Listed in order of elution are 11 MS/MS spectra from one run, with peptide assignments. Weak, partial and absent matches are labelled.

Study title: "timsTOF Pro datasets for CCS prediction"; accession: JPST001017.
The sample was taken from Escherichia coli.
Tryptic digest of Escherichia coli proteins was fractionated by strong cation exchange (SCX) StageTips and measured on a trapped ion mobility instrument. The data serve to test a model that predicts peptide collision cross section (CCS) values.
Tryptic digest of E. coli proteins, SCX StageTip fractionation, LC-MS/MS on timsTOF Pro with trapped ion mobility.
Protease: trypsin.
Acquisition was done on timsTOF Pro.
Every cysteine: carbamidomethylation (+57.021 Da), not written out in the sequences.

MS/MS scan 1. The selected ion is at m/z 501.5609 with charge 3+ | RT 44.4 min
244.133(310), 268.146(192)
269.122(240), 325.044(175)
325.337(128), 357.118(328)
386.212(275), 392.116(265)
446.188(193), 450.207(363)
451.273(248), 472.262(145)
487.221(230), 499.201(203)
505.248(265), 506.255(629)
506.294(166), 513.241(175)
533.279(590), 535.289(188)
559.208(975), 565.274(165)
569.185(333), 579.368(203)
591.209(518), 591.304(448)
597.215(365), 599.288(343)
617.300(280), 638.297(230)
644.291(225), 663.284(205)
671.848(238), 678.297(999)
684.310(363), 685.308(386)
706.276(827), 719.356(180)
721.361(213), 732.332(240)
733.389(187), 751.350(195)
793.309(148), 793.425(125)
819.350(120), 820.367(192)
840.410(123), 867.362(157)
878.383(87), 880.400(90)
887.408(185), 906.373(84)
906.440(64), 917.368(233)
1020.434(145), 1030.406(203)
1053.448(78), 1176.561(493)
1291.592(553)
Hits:
- FDDRGDLSFM[Oxidation]QR (high)
Molecular formula: C63H95N19O22S
Calculated mass: 1501.6620 Da
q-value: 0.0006
Peak labels: 386.212 = y3-CH4SO; 450.207 = y3; 533.279 = y4-CH4SO; 678.297 = y11^2; 684.310 = y5; 706.276 = b6; 733.389 = y6-CH4SO; 819.350 = b7; 906.373 = b8; 1053.448 = b9; 1176.561 = y10-CH4SO; 1291.592 = y11-CH4SO

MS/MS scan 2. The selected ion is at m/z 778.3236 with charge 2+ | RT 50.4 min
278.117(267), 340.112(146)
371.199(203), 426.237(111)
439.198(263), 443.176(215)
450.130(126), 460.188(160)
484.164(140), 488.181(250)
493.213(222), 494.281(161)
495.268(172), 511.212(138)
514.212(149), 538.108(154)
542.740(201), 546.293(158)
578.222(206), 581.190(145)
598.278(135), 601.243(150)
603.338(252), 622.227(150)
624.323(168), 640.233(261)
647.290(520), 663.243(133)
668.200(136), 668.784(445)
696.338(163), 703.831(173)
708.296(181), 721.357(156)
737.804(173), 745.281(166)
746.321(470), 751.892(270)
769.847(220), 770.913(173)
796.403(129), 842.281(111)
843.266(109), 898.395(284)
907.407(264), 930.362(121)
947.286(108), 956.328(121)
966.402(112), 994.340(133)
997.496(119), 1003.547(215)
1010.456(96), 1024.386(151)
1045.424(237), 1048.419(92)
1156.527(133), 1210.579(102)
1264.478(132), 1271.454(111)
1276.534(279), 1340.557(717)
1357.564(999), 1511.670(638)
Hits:
- [Gln->pyro-Glu]-QSPNTM[Oxidation]SDMAAFEK (high)
Molecular formula: C64H98N16O25S2
Calculated mass: 1554.6330 Da
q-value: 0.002
Peak labels: 278.117 = b3-H2O; 493.213 = b5-H2O; 511.212 = b5; 514.212 = y9-H2O^2; 640.233 = b6-H2O; 696.338 = y6; 745.281 = b7; 746.321 = prec-CH4SO^2; 843.266 = b8-NH3; 898.395 = y8; 1045.424 = y9; 1340.557 = y12-NH3; 1357.564 = y12

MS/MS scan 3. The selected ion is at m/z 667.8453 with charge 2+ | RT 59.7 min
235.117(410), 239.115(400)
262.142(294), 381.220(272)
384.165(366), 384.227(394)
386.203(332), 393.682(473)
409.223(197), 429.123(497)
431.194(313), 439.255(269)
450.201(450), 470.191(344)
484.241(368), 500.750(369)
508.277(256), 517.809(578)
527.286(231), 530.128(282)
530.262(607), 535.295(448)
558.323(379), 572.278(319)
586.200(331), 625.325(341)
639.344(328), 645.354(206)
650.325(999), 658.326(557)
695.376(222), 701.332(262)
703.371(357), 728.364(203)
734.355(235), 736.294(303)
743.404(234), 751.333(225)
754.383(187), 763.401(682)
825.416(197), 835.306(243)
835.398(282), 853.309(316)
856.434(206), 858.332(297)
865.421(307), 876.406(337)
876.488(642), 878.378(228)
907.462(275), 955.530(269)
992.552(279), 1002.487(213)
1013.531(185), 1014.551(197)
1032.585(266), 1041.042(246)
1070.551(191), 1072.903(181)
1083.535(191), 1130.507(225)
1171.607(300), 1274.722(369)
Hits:
- YTGHLIDFNVR (very high)
Molecular formula: C61H91N17O17
Calculated mass: 1333.6779 Da
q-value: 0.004
Peak labels: 535.295 = y4; 572.278 = b5; 650.325 = y5; 763.401 = y6; 876.488 = y7; 1013.531 = y8; 1070.551 = y9; 1171.607 = y10

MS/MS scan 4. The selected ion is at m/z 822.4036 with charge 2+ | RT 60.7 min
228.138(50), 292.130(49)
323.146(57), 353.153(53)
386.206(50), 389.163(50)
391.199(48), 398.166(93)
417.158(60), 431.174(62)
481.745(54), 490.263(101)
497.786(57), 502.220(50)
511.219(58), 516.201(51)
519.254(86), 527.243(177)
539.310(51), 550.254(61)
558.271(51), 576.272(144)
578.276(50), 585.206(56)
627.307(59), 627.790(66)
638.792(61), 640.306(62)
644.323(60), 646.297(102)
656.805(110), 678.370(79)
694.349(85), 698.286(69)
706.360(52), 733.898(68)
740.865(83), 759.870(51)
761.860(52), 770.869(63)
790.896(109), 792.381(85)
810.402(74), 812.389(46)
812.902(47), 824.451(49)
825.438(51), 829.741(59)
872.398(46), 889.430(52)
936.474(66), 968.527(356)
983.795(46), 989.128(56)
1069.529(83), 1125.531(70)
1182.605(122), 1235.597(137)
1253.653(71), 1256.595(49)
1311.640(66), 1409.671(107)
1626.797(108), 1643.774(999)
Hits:
- YAVGQGPM[Oxidation]WVVVNAH (high)
Molecular formula: C75H110N20O20S
Calculated mass: 1642.7926 Da
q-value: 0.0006
Peak labels: 323.146 = y3-H2O; 391.199 = b4; 502.220 = b5-NH3; 519.254 = b5; 558.271 = b6-H2O; 576.272 = b6; 627.307 = y11^2; 740.865 = y14^2; 824.451 = y7; 1125.531 = y10

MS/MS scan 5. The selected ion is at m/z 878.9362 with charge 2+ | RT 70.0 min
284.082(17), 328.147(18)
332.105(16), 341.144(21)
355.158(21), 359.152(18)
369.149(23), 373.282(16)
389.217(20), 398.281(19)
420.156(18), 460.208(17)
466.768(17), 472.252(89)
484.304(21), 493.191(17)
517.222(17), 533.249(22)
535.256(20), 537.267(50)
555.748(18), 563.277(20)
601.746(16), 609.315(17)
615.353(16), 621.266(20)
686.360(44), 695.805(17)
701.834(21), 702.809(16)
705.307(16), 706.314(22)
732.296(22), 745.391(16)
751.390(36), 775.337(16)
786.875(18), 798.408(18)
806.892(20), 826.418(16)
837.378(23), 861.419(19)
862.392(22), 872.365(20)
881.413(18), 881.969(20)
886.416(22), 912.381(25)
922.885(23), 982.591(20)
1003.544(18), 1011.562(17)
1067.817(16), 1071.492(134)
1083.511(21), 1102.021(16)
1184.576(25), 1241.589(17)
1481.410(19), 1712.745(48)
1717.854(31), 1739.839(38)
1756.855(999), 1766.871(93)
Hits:
- EGATTLLWFEHPAER (high)
Molecular formula: C80H117N21O24
Calculated mass: 1755.8580 Da
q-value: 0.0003
Peak labels: 341.144 = b4-H2O; 359.152 = b4; 460.208 = b5; 472.252 = y4; 609.315 = y5; 686.360 = b7; 1071.492 = y8; 1184.576 = y9; 1756.855 = prec

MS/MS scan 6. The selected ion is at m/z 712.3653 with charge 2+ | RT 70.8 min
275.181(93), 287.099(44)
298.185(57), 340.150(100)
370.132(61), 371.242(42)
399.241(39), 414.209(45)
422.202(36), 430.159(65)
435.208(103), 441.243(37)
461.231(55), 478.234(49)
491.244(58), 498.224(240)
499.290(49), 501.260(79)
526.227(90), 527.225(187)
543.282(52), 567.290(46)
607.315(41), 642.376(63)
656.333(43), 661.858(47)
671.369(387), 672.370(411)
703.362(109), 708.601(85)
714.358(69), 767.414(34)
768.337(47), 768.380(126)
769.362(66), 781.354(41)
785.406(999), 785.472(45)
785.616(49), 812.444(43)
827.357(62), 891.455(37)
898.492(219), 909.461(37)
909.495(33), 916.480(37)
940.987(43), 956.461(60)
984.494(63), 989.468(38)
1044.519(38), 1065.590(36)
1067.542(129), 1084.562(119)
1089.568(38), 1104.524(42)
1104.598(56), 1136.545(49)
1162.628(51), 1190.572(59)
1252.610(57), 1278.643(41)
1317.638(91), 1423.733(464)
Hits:
- [Gln->pyro-Glu]-QEVWINPIDAQK (high)
Molecular formula: C65H98N16O20
Calculated mass: 1422.7143 Da
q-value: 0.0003
Peak labels: 340.150 = b3; 414.209 = internal WIN; 441.243 = y8-NH3^2; 461.231 = y4; 526.227 = b4; 671.369 = y6; 703.362 = prec-H2O^2; 767.414 = y7-H2O; 768.380 = y7-NH3; 785.406 = y7; 898.492 = y8; 1067.542 = y9-NH3; 1084.562 = y9

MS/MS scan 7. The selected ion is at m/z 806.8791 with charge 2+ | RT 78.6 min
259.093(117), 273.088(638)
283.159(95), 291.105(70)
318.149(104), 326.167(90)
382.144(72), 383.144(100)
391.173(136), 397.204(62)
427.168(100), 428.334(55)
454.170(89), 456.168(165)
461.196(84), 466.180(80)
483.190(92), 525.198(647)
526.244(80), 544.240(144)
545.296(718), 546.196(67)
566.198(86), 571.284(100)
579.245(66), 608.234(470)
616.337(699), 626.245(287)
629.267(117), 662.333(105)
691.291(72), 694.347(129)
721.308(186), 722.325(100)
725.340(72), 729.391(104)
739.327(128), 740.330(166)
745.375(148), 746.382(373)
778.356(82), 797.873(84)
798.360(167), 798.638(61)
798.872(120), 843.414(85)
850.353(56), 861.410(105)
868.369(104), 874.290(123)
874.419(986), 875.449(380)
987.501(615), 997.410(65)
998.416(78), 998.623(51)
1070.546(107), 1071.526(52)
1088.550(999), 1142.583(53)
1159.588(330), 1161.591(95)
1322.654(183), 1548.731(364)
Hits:
- [Acetyl]-TM[Oxidation]YATLEEAIDAAR (very high)
Molecular formula: C68H109N17O26S
Calculated mass: 1611.7450 Da
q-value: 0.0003
Peak labels: 259.093 = internal EE; 273.088 = b2-H2O; 461.196 = b4-CH4SO; 483.190 = internal M[Oxidation]YAT; 525.198 = b4; 545.296 = y5; 608.234 = b5-H2O; 616.337 = y6; 626.245 = b5; 739.327 = b6; 745.375 = y7; 797.873 = prec-H2O^2; 798.360 = prec-NH3^2; 850.353 = b7-H2O; 868.369 = b7; 874.419 = y8; 987.501 = y9; 997.410 = b8; 998.416 = b8 iso1; 1070.546 = y10-H2O; 1071.526 = y10-NH3; 1088.550 = y10; 1159.588 = y11; 1322.654 = y12

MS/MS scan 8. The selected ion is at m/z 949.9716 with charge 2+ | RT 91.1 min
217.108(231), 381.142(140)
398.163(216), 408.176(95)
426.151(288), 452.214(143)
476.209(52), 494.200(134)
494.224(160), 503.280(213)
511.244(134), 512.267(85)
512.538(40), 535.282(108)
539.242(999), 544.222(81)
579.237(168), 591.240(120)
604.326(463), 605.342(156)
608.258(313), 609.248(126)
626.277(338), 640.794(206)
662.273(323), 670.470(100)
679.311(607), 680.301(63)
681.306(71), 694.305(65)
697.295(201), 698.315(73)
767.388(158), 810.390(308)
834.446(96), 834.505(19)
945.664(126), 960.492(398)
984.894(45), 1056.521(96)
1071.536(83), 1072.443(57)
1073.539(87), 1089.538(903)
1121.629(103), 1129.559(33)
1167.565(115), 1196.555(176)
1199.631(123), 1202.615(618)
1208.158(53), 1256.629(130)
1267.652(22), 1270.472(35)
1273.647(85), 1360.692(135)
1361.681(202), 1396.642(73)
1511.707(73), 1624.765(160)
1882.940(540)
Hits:
- [Gln->pyro-Glu]-QAENLSALEQDITNLEK (high)
Molecular formula: C80H131N21O32
Calculated mass: 1897.9269 Da
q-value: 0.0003
Peak labels: 398.163 = a4; 426.151 = b4; 503.280 = y4; 511.244 = a5; 539.242 = b5; 604.326 = y5; 608.258 = b6-H2O; 609.248 = b6-NH3; 626.277 = b6; 679.311 = b7-H2O; 810.390 = b8; 960.492 = y8; 1071.536 = y9-H2O; 1089.538 = y9; 1202.615 = y10; 1256.629 = y11-NH3; 1273.647 = y11; 1360.692 = y12; 1396.642 = b13

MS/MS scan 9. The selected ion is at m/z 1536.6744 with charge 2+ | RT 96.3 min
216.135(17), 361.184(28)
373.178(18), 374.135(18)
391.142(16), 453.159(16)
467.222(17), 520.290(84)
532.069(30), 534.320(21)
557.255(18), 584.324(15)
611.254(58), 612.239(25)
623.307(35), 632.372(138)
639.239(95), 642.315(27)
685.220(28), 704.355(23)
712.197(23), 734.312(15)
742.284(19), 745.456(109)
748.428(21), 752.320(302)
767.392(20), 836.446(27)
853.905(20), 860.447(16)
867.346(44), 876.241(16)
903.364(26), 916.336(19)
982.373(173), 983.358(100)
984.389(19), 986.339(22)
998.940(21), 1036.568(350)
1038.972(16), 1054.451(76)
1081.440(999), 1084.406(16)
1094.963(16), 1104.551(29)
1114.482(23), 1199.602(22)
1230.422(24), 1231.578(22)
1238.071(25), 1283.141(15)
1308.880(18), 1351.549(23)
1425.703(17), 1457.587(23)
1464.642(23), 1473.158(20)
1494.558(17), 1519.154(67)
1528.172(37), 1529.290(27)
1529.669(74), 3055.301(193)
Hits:
- QPEDWLDDVPGDDIEDEDDEIIWVSK (low)
Peak labels: 216.135 = y2-H2O; 453.159 = b4-NH3; 632.372 = y5; 639.239 = b5-NH3; 745.456 = y6; 752.320 = b6-NH3; 867.346 = b7-NH3; 982.373 = b8-NH3; 1081.440 = b9-NH3; 1104.551 = y9; 1528.172 = prec-NH3^2

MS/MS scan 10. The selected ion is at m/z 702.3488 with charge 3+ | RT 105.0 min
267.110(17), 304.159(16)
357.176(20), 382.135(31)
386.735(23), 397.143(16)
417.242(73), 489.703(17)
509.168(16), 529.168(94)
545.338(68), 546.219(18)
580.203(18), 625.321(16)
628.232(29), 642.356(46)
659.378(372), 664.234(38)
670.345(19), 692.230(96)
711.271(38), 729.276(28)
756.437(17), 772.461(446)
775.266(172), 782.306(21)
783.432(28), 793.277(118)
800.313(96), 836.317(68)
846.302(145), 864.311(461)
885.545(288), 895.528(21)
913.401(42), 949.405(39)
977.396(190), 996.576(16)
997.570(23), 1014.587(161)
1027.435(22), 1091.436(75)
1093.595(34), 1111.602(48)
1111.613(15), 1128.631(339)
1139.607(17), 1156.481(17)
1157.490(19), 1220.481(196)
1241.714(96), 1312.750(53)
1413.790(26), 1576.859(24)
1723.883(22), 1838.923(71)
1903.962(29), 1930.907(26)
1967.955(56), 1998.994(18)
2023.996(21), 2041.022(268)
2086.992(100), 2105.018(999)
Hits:
- HEDM[Oxidation]YTAINELINKLER (very high)
Molecular formula: C90H145N25O31S
Calculated mass: 2104.0259 Da
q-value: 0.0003
Peak labels: 267.110 = b2; 304.159 = y2; 357.176 = internal INE; 382.135 = b3; 386.735 = y6^2; 397.143 = b6^2; 417.242 = y3; 529.168 = b4; 545.338 = y4; 546.219 = b9^2; 628.232 = b5-CH4SO; 642.356 = y5-NH3; 659.378 = y5; 664.234 = a5; 692.230 = b5; 729.276 = b6-CH4SO; 772.461 = y6; 775.266 = b6-H2O; 793.277 = b6; 800.313 = b7-CH4SO; 836.317 = a7; 846.302 = b7-H2O; 864.311 = b7; 885.545 = y7; 913.401 = b8-CH4SO; 949.405 = a8; 977.396 = b8; 996.576 = y8-H2O; 997.570 = y8-NH3; 1014.587 = y8; 1027.435 = b9-CH4SO; 1091.436 = b9; 1111.613 = y9-NH3; 1128.631 = y9; 1156.481 = b10-CH4SO; 1157.490 = b10-CH4SO iso1; 1220.481 = b10; 1241.714 = y10; 1312.750 = y11; 1413.790 = y12; 1576.859 = y13; 1723.883 = y14; 1838.923 = y15; 1903.962 = y16-CH4SO; 1930.907 = b16; 1967.955 = y16; 2105.018 = prec

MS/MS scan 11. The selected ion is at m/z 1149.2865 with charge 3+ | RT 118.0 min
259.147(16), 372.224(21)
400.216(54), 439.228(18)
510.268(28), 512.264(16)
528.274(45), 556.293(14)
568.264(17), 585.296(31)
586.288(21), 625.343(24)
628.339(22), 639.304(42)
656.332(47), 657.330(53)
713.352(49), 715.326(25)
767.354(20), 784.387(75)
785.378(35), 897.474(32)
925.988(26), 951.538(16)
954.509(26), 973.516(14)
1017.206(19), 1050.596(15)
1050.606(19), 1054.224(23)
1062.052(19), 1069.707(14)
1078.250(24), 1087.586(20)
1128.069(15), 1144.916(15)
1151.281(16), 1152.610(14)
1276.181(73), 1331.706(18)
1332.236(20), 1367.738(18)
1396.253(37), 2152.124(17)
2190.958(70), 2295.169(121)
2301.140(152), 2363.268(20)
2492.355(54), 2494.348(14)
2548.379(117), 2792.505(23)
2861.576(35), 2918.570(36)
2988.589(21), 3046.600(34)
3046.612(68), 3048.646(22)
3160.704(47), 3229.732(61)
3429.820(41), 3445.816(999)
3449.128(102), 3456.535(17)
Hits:
- NTAIGAGAGALGGAVLTDGSTLGTLGGAAVGGVIGHQVGK (high)
Molecular formula: C147H249N45O50
Calculated mass: 3444.8325 Da
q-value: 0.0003
Peak labels: 372.224 = a4; 400.216 = b4; 439.228 = b5-H2O; 510.268 = b6-H2O; 528.274 = b6; 568.264 = b7-NH3; 585.296 = b7; 625.343 = y6; 628.339 = a8; 639.304 = b8-NH3; 656.332 = b8; 713.352 = b9; 767.354 = b10-NH3; 784.387 = b10; 897.474 = b11; 951.538 = y10; 954.509 = b12; 1050.606 = y11; 1331.706 = y30^2; 2152.124 = y24; 2492.355 = y28; 2861.576 = y33; 2918.570 = y34; 3046.612 = y36; 3445.816 = prec